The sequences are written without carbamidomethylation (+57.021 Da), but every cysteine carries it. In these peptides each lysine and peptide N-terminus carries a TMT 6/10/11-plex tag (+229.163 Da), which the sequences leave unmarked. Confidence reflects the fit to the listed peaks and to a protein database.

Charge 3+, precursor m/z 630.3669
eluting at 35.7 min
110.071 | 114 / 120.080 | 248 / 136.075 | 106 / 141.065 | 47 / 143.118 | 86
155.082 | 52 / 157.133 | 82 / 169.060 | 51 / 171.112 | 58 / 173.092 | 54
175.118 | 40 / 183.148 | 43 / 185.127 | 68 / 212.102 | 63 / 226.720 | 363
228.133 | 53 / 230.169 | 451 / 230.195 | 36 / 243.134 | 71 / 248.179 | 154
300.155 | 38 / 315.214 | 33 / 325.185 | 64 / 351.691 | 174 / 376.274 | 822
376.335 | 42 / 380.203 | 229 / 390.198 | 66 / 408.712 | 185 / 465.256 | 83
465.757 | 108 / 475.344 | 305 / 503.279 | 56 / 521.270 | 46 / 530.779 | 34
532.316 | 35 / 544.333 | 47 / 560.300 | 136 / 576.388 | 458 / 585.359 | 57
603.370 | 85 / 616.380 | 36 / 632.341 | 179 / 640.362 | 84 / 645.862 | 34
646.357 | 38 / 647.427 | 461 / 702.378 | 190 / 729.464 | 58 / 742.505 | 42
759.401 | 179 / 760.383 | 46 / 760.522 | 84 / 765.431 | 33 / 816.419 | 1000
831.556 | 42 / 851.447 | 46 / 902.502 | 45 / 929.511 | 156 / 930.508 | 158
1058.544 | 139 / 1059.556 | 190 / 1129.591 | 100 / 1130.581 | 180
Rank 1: CLGAAGGLEAIATVK, 99%
Modified residues: only the fixed ones | Monoisotopic mass: 1888.0858 Da | Mass error: -3.6 ppm | Intensity explained: 62% | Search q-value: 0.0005 | Peptide ends: one end was not made by the enzyme
Labelled peaks:
143.118 → int(LG-CO)
155.082 → int(AT-H2O)
157.133 → int(AI-CO)
171.112 → int(LG)
173.092 → int(AT)
185.127 → int(AI)
228.133 → int(GGL)
230.169 → whole tag
243.134 → int(LE)
300.155 → int(GLE)
315.214 → y4-H2O(2+)
376.274 → y1
390.198 → b1
475.344 → y2
503.279 → b2
532.316 → a3
560.300 → b3
576.388 → y3
585.359 → y10-H2O(2+)
647.427 → y4
702.378 → b5
742.505 → y5-H2O
759.401 → b6
760.522 → y5
816.419 → b7
831.556 → y6
929.511 → b8
930.508 → b8 M+1
1058.544 → b9
1129.591 → b10

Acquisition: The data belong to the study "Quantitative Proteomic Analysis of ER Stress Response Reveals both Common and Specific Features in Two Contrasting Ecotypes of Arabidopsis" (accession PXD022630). The sample was obtained from Arabidopsis thaliana. Sample conditions: material: whole seedlings. Protease: trypsin. Instrument: Q Exactive (fragmentation by HCD).